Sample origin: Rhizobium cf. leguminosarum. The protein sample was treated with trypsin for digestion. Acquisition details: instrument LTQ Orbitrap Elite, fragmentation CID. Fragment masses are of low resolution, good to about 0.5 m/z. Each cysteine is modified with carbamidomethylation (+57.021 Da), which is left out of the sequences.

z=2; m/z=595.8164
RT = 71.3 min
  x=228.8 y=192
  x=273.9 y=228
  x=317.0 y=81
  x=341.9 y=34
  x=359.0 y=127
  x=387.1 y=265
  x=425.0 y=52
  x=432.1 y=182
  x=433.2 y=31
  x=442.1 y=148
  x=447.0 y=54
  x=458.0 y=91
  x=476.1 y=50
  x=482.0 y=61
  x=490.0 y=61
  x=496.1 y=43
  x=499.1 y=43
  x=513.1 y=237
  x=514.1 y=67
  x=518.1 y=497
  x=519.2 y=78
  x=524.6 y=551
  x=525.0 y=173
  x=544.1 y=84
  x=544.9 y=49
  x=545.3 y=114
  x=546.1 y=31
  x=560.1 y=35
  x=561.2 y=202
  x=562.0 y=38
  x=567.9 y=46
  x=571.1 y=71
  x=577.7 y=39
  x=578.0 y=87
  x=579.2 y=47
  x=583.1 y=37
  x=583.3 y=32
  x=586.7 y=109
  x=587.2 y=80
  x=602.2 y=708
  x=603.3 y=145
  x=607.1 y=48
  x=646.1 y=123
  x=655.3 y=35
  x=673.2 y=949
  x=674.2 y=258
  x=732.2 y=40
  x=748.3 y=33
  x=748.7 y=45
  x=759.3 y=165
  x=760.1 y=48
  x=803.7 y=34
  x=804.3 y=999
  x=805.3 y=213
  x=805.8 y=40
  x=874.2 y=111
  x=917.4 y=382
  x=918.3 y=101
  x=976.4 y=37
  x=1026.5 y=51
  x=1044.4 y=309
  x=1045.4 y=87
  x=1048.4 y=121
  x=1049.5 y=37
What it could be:
#1 AAMLMAGLDGIK 99%
PTMs: none; Elemental formula: C51H91N13O15S2; Intensity explained: 77%; Cleavages seen: 9 of 11; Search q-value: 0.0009; Observed mass: 1189.618 Da; Cleavage: one end was not made by the enzyme; Order not shown by the fragments: G10-I11
Peak annotations: 804.3: y8, 673.2: y7, 602.2: y6, 524.6: y10^2+, 518.1: b5, 917.4: y9, 1044.4: b11, 387.1: b4, 674.2: y7 isotope, 273.9: b3, 805.3: y8 isotope, 561.2: a6, 432.1: y4, 759.3: b8, 603.3: y6 isotope, 359.0: a4, 646.1: b7, 1048.4: y10, 545.3: y5, 874.2: b9, 586.7: precursor-H2O^2+, 918.3: y9 isotope, 1045.4: b11 isotope, 317.0: y3, 519.2: b5 isotope, 571.1: b6-H2O, 1026.5: b11-H2O, 760.1: b8 isotope, 1049.5: y10 isotope, 655.3: y7-H2O, 433.2: y4 isotope, 546.1: y5 isotope